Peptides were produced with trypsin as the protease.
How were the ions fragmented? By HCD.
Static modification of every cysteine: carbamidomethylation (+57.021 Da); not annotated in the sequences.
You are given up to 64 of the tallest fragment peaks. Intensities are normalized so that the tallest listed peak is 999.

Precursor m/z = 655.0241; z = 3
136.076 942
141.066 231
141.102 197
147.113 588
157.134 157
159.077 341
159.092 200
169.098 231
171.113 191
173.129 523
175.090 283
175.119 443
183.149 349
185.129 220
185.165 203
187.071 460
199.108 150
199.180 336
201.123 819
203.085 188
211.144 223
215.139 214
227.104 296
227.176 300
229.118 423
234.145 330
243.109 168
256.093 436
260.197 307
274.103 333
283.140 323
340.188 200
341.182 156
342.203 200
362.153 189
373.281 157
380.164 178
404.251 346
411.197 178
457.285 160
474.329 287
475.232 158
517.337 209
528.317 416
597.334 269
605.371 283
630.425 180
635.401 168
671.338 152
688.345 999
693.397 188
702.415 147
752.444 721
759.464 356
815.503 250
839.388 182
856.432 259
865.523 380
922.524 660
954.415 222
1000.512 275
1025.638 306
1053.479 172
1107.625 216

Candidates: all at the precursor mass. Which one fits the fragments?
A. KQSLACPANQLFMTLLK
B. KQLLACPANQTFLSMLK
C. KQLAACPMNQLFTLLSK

Answer: A

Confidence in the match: confident, 99%
Fragment annotation: {"147.113": "y1", "260.197": "y2", "283.140": "PAN internal", "362.153": "FMT-H2O internal", "373.281": "y3", "380.164": "FMT internal", "411.197": "PANQ internal", "474.329": "y4", "528.317": "b5", "605.371": "y5", "671.338": "b12-NH3²⁺", "688.345": "b6", "752.444": "y6", "856.432": "b8", "865.523": "y7", "1107.625": "y9"}
Another precursor seems to contribute: GESLYELLGISK, charge 2, m/z 654.86; its peaks: b2 187.071, y2 234.145, b3 274.103, y4 404.251, y5 517.337, y7 759.464, y8 922.524